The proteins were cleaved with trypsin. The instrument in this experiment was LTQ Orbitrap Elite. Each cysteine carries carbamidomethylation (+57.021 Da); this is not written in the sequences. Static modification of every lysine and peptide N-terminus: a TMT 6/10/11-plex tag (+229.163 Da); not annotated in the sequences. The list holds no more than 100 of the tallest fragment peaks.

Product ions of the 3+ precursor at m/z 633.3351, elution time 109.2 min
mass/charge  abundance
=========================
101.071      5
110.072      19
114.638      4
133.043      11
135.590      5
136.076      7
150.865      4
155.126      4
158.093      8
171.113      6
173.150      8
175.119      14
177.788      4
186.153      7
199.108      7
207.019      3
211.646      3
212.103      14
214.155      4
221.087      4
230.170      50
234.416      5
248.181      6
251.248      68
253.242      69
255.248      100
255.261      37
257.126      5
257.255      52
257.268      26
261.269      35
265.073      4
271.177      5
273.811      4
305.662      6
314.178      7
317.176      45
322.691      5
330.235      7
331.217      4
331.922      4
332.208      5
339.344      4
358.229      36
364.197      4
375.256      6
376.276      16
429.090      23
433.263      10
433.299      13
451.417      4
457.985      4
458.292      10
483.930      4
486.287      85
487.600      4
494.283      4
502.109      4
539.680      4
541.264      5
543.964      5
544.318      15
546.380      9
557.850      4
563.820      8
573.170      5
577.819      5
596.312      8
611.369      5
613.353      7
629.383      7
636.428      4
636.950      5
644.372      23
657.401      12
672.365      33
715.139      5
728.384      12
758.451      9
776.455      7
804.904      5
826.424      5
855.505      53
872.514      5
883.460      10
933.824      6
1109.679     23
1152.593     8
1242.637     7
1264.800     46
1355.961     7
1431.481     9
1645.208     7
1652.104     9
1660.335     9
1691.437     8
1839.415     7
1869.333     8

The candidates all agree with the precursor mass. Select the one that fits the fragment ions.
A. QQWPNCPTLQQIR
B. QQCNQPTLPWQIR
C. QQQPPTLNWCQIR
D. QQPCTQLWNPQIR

A

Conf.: 99%
Fragment annotation: b_2 486.287; y_7 855.505; cleaved tag 230.170; b_1 358.229; b_3 672.365; a_3 644.372; y_4 544.318; y_1 175.119; y_5 657.401; Imm-C(cam) 133.043; a_2 458.292; b_5 883.460; y_6 758.451; y_1-NH3 158.093; a_1 330.235; y_2-NH3 271.177; Imm-Q 101.071